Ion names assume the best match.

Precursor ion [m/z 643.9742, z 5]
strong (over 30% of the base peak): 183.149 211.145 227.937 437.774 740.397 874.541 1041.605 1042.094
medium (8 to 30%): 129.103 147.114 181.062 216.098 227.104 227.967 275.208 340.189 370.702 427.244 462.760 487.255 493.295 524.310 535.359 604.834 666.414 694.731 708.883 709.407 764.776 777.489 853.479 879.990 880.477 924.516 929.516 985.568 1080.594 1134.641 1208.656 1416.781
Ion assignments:
147.114,y1 +K
275.208,y2 +K
535.359,y4 +FL
777.489,y6 +EL
874.541,y7 +P
437.774,y7(2+)
1416.781,y12
708.883,y12(2+)
879.990,y15(2+) +KDV
1041.605,y18(2+) +PLL
694.731,y18(3+)
764.776,y20(3+) +PL
216.098,b2 +SQ
740.397,b7
370.702,b7(2+)
853.479,b8 +L
427.244,b8(2+)
924.516,b9 +A
462.760,b9(2+)
1134.641,b11 +PL
129.103,y1-H2O
985.568,y8-NH3
493.295,y8-NH3(2+)
183.149,internal PI-CO
211.145,internal PI
227.104,internal PE
340.189,internal PIE
487.255,internal PELF
524.310,internal PIELA
Candidate: SQGKPIELAPLPLLKDVPTSEQPELFLKK
Probability correct: 90%
Other candidates: none found
Mods: none | Precursor error: +4.0 ppm | Cleavages seen: 12 of 28 | Order taken from the database: S1-Q2, G3-E7, P10-L11, P12-L14, K15-V17, P18-Q22, E24-L25, F26-L27

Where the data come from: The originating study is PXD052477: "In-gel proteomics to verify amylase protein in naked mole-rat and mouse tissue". The study covers Mus musculus and Heterocephalus glaber. Digestion of the proteins employed trypsin. The measurements used Orbitrap Exploris 480 as the mass spectrometer and HCD for fragmentation.